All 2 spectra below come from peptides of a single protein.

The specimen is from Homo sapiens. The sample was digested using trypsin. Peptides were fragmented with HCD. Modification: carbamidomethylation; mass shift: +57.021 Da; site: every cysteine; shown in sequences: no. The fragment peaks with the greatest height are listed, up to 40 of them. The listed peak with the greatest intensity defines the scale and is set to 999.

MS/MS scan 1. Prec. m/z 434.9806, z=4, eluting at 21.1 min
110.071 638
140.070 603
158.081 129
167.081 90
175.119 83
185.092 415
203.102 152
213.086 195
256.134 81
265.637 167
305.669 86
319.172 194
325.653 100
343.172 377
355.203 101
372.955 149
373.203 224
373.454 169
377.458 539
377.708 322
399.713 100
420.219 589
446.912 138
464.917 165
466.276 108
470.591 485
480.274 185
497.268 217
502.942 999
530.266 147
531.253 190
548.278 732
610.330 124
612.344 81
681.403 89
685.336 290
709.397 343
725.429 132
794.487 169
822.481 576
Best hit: ETPAARDVVLHQTSGR (99%)
Peak identities: immonium H 110.071; y1 175.119; a2 203.102; b2-H2O 213.086; y5-H2O(2+) 265.637; y3 319.172; y6(2+) 343.172; y14(4+) 377.458; y14(4+) M+1 377.708; y7(2+) 399.713; y4 420.219; y12(3+) 446.912; y13(3+) 470.591; y14(3+) 502.942; y5-H2O 530.266; y5-NH3 531.253; y5 548.278; int(PAARDV) 610.330; y6 685.336

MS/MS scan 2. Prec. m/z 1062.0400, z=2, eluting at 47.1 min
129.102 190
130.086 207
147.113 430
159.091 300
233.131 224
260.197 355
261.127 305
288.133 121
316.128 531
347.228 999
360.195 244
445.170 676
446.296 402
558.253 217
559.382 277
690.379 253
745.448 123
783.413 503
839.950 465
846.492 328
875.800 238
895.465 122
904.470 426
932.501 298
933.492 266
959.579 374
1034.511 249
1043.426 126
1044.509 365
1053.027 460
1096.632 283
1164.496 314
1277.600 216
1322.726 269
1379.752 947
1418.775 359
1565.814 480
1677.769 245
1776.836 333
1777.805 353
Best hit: WEELGEGPEHLTGQ[+0.9840]LVSLK (99%)
Peak identities: y1-H2O 129.102; y1-NH3 130.086; y1 147.113; immonium W 159.091; y2 260.197; a2 288.133; b2 316.128; y3 347.228; b3 445.170; y4 446.296; b4 558.253; y5 559.382; y13(2+) 690.379; y7 745.448; y15(2+) 783.413; y16(2+) 839.950; y8 846.492; y17-H2O(2+) 895.465; y17(2+) 904.470; y9 959.579; p-H2O(2+) 1053.027; y10 1096.632; b10 1164.496; y12 1322.726; y13 1379.752; y15 1565.814; b15 1677.769; b16 1776.836

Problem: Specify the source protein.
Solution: KICSTOR complex protein ITFG2 (ITFG2, Q969R8).

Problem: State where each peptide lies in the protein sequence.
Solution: WEELGEGPEHLTGQLVSLK (157-175), ETPAARDVVLHQTSGR (233-248).

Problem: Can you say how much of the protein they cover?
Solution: covered=35; length=447 residues; coverage=8%